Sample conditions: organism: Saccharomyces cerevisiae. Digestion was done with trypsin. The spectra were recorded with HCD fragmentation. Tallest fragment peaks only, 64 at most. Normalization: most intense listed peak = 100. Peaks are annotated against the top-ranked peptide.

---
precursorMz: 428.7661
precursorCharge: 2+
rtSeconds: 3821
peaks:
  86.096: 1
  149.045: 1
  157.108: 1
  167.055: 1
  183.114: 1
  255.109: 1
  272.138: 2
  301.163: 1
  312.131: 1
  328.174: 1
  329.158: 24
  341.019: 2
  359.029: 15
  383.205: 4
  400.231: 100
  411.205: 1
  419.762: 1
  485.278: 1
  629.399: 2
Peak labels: 86.096 L/I immonium; 419.762 prec-H2O^2; 629.399 y6
Top hit: QVAIQGIK, 60%